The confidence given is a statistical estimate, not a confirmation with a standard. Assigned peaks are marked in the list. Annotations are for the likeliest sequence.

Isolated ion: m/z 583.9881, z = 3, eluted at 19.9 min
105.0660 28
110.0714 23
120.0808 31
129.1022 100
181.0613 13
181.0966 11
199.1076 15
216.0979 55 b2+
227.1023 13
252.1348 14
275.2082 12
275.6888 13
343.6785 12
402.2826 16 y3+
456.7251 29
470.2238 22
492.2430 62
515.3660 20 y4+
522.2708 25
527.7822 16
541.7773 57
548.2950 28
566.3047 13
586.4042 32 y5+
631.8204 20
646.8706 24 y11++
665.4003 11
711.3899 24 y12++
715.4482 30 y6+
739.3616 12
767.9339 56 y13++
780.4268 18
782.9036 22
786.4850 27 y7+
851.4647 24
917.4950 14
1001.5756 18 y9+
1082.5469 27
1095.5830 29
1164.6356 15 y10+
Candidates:
1. SQLEKYSQAEALVKR 99%
PTMs: none
Calculated mass: 1748.9421 Da
Error: +0.2 ppm
Bonds covered: 10 of 14
Residues whose order the peaks leave open: S1-Q2, S7-Q8, V13-R15

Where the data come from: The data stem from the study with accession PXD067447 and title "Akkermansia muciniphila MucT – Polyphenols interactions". The sample derives from Akkermansia muciniphila ATCC BAA-835. Sample conditions: strain: MucT (ATCC BAA-835); material: cells; medium: basal medium; treatment: vehicle control; time: 12 h. The enzyme used for digestion was trypsin. Fragmentation: HCD; instrument: Orbitrap Exploris 480.